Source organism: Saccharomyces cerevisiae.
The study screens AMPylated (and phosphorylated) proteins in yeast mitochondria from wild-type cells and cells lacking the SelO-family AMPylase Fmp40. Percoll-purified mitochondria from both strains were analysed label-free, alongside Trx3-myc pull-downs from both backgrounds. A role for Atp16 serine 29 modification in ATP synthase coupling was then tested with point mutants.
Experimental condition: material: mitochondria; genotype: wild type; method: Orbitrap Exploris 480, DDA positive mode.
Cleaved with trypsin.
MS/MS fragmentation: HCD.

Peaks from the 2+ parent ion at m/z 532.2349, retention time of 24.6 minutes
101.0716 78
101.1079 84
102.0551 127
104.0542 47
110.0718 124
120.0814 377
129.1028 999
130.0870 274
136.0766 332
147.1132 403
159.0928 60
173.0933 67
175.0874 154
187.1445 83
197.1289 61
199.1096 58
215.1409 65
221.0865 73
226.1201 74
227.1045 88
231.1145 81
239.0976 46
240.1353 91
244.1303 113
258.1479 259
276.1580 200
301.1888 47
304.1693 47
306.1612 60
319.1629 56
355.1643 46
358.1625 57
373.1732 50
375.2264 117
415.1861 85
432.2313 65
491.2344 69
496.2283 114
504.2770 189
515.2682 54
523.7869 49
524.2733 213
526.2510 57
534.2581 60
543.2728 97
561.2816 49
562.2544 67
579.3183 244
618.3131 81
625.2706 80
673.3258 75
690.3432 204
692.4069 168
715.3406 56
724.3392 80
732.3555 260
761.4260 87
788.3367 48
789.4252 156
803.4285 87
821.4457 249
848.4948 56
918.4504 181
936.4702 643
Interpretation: QFYEAM(ox)MK
Probability correct: 0.50
Alternative assignments: QFYEAMM(ox)K (prob. 0.45)
Positional isomers that this scan does not fully resolve.
Protein's organism: Saccharomyces cerevisiae | Neutral mass: 1062.455 Da
Fragment ions (first sequence): [(147.11, "y1"), (496.23, "y4"), (625.27, "y5"), (788.34, "y6"), (129.10, "y1-H2O"), (130.09, "y1-NH3"), (101.07, "a1"), (101.11, "imm(K)"), (102.06, "imm(E)"), (104.05, "imm(M)"), (120.08, "imm(F)"), (136.08, "imm(Y)")]